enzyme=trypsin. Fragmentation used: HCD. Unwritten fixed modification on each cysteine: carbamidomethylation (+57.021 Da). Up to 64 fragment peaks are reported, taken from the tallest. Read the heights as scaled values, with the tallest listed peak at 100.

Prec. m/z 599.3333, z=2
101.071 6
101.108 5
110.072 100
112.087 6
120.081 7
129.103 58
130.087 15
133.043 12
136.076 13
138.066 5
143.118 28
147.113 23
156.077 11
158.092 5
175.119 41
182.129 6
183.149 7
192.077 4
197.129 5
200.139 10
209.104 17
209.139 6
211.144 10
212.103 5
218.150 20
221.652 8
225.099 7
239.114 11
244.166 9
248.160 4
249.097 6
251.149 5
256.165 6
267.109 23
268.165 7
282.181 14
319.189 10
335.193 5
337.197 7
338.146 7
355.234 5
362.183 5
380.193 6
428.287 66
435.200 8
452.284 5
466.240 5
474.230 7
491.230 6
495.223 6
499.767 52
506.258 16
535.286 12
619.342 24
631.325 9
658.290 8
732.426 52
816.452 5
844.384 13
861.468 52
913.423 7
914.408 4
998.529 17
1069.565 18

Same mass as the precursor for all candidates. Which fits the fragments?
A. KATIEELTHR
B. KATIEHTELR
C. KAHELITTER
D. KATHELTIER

(C)
The matched b and y ions number 6 for A, 6 for B, 12 for C and 6 for D.

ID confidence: very high, 99%
Assigned peaks:
a1	101.108
imm. H	110.072
imm. R-NH3	112.087
y1-NH3	158.092
y1	175.119
b2-H2O	182.129
b2	200.139
internal-AH	209.104
internal-HE-CO	239.114
internal-HE-H2O	249.097
internal-HE	267.109
b3-H2O	319.189
b3	337.197
internal-AHE	338.146
internal-HEL-H2O	362.183
internal-HEL	380.193
b4	466.240
y8++	499.767
y4	506.258
y9++	535.286
y5	619.342
y6	732.426
y7	861.468
y8	998.529
y9	1069.565